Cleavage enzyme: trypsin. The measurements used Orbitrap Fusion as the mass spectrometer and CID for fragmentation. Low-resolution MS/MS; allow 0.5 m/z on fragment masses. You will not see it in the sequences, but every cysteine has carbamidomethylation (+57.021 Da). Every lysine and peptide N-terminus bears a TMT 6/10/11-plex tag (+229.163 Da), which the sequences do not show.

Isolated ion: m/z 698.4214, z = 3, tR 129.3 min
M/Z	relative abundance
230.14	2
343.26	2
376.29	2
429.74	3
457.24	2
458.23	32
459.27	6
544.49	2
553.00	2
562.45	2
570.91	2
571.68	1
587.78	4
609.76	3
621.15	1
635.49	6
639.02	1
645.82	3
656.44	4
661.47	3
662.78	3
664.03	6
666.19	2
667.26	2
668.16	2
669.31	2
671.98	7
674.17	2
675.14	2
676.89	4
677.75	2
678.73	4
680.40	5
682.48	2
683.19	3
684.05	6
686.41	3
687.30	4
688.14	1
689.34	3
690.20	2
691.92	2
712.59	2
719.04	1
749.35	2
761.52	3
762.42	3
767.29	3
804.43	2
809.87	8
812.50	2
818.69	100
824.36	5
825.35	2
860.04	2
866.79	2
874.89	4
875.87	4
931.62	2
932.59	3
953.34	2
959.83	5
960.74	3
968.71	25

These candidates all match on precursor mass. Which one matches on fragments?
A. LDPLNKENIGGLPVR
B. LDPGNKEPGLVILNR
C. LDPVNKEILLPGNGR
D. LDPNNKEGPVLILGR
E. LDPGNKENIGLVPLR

Option D, LDPNNKEGPVLILGR.

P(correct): 0.99
Fragment annotation: b1 343.26, y4 or b2 458.23, b7++ 635.49, b4 669.31, y13++ or b11++ 818.69, y8 824.36, y8 13C 825.35